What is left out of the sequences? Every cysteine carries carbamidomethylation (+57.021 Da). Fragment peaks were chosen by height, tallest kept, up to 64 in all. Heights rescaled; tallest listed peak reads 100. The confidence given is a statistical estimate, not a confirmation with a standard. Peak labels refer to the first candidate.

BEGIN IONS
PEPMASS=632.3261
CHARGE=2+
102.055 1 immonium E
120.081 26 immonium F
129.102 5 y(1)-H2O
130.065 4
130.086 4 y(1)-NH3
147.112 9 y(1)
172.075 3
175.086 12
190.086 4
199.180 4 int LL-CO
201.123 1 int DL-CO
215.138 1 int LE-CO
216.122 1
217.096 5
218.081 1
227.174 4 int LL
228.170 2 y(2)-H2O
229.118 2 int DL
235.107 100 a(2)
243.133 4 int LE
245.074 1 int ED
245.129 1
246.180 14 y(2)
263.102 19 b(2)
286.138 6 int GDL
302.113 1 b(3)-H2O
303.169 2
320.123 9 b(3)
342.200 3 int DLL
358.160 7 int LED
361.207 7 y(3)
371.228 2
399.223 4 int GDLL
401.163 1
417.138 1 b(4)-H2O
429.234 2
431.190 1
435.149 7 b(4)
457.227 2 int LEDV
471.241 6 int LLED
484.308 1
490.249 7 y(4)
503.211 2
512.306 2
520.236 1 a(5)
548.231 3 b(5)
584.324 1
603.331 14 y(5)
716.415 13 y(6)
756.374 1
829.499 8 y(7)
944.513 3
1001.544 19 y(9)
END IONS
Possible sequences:
  DFGDLLLEDVK - very strong, 99%
Mods: none
Precursor error: -1.4 ppm
Share of listed intensity explained: 86%
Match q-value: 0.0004
Measured neutral mass: 1262.638 Da
Order not fixed by the main ion series: D1-F2

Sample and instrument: The peptides result from digestion with trypsin. MS used: Q Exactive. Note that fragments of known charge are reported as if singly charged.